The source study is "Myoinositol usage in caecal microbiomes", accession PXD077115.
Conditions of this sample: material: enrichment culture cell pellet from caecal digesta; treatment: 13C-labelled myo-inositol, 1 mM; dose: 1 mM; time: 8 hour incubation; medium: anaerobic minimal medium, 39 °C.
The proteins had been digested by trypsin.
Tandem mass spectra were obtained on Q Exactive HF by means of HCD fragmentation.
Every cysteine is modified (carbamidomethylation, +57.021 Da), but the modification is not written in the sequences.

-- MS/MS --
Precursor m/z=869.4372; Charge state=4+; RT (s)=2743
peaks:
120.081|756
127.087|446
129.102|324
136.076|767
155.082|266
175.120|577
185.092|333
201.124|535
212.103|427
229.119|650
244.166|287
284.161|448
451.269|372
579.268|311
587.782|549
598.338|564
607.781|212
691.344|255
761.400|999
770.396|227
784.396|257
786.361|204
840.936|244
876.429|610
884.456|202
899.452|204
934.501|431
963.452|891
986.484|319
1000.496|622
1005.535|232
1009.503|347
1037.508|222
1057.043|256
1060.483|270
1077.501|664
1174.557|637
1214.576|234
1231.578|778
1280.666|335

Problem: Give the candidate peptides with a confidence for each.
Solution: VEAQDKDLSPLFSHISYSLLGPNSDYFYIR
Match confidence: 0.99

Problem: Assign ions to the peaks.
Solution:
* 120.081 = imm(F)
* 127.087 = internal GP-28
* 136.076 = imm(Y)
* 155.082 = internal GP
* 175.120 = y1
* 185.092 = internal SP
* 201.124 = a2
* 212.103 = internal PN
* 229.119 = b2
* 451.269 = y3
* 579.268 = y9-17^2+
* 587.782 = y9^2+
* 598.338 = y4
* 607.781 = y10-17^2+
* 761.400 = y5
* 784.396 = b14^2+
* 786.361 = b7
* 840.936 = b15^2+
* 876.429 = y6
* 884.456 = b16^2+
* 899.452 = b8
* 963.452 = y7
* 986.484 = b9
* 1000.496 = b18-18^2+
* 1009.503 = b18^2+
* 1057.043 = b19-18^2+
* 1060.483 = y8-17
* 1077.501 = y8
* 1174.557 = y9
* 1231.578 = y10